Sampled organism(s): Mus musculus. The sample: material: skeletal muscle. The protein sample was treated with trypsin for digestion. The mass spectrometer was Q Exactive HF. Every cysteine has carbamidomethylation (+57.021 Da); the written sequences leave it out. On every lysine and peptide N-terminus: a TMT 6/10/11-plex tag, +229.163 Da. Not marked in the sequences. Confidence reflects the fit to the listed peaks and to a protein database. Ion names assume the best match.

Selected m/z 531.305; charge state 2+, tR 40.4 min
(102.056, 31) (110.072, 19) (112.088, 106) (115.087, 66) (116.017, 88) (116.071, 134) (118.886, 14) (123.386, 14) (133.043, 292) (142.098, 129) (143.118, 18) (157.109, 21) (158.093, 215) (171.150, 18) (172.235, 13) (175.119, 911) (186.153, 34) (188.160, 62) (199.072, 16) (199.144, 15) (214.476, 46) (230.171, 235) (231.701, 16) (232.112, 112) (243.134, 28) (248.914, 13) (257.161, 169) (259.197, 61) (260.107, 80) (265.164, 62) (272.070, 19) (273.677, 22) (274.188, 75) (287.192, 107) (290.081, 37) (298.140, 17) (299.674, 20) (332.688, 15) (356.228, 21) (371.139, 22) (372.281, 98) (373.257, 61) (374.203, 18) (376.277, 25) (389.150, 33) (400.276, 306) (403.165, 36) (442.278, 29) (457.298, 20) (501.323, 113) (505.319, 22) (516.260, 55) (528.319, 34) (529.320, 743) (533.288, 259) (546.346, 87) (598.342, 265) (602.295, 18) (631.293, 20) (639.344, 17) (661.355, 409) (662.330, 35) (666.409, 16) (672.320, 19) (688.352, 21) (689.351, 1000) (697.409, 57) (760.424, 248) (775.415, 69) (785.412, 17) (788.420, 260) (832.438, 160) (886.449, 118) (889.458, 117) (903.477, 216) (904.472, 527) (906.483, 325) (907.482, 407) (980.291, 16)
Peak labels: 175.119 = y1 +R, 274.188 = y2 +V, 373.257 = y3 +V, 533.288 = y4 +C, 662.330 = y5 +E, 775.415 = y6 +L, 287.192 = b1 +G, 400.276 = b2 +L, 529.320 = b3 +E, 689.351 = b4 +C, 788.420 = b5 +V, 157.109 = y1-H2O, 158.093 = y1-NH3, 257.161 = y2-NH3, 356.228 = y3-NH3, 516.260 = y4-NH3, 259.197 = a1, 372.281 = a2, 501.323 = a3, 661.355 = a4, 760.424 = a5, 171.150 = int. VV-CO, 199.144 = int. VV, 232.112 = int. CV-CO, 243.134 = int. LE, 260.107 = int. CV, 272.070 = int. EC-H2O, 290.081 = int. EC, 371.139 = int. ECV-H2O, 389.150 = int. ECV, 403.165 = int. LEC, 102.056 = imm E, 112.088 = imm R-NH3, 133.043 = imm C(cam), 230.171 = whole tag
Peptide candidates:
1) GLECVVR | 99%
Modifications: only the fixed ones
Chemical formula: C42[13C]4H81N12[15N]O13S
Monoisotopic mass: 1060.5902 Da